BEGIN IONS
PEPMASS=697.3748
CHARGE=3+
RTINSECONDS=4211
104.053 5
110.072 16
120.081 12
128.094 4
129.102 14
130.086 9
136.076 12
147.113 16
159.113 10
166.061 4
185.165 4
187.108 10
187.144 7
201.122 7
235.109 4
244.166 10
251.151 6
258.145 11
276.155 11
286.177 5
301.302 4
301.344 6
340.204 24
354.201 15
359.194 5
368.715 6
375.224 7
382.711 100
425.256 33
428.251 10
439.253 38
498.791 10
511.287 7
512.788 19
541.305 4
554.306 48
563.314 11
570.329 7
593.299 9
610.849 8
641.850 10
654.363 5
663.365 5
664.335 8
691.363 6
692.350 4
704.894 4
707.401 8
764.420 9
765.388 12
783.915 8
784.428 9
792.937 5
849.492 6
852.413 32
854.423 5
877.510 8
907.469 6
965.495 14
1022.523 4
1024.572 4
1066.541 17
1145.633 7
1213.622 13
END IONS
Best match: VRVNTHGIFTISTASMVEK, 0.99
Mods: none
Formula: C91H152N26O28S
Calculated mass: 2089.0990 Da
Precursor error: +1.7 ppm
Matched intensity: 71%
Bonds covered: 14 of 18
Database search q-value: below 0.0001
From protein: Heat shock protein 105 kDa (Hsph1, Q61699)
Measured neutral mass: 2089.103 Da
Order taken from the database: V1-T5
Fragment matches:
382.711 → b7^2+
554.306 → b10-H2O^2+
439.253 → b8^2+
852.413 → y8
512.788 → b9^2+
1066.541 → y10
147.113 → y1
110.072 → Imm-H
354.201 → b6^2+
965.495 → y9
129.102 → y1-H2O
1213.622 → y11
765.388 → y7
120.081 → b2-NH3^2+
258.145 → y2-H2O
563.314 → b10^2+
276.155 → y2
593.299 → y5
784.428 → b15-NH3^2+
130.086 → y1-NH3
764.420 → b7
610.849 → b11-H2O^2+
877.510 → b8
783.915 → b15-H2O^2+
664.335 → y6
707.401 → b6
201.122 → IS internal
375.224 → y3
570.329 → b5
691.363 → precursor-H2O^3+
663.365 → b12^2+
792.937 → b15^2+
104.053 → Imm-M
654.363 → b12-H2O^2+
692.350 → y13^2+
1024.572 → b9
704.894 → b13-H2O^2+

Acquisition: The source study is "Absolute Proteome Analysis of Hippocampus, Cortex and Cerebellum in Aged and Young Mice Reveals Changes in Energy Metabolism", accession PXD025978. In terms of species, the sample is from Mus musculus. The sample: strain: C57BL/10J; extract: SDS lysate, MED FASP LysC and trypsin digest. Proteins were subjected to digestion with trypsin. The spectra come from Q Exactive HF, and fragmentation was by HCD.